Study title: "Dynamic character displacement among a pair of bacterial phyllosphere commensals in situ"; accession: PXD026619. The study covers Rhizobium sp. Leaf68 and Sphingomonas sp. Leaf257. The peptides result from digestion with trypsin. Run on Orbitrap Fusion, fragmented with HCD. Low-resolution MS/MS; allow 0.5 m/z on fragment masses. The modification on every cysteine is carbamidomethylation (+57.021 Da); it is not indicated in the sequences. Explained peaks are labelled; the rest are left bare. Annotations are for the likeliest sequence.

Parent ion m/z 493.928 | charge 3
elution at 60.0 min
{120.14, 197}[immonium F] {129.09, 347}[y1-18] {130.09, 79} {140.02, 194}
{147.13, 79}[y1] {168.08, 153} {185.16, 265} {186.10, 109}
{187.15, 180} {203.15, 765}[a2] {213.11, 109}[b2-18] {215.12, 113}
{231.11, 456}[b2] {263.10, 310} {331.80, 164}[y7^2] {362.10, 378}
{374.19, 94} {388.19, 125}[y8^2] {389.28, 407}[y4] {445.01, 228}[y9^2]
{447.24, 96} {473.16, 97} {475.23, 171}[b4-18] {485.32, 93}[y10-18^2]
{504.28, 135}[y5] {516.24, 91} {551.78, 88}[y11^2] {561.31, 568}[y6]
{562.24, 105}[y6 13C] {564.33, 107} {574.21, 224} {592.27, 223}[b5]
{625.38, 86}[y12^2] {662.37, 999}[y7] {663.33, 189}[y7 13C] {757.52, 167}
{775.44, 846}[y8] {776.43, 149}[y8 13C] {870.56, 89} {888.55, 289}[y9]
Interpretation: TEFDVILTGDGGKK
Confidence: very strong, 99%
PTMs: none; Calculated mass: 1478.7617 Da; Intensity explained: 71%; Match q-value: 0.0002; Order not fixed by the main ion series: T1-E2, D4-V5, G11-K13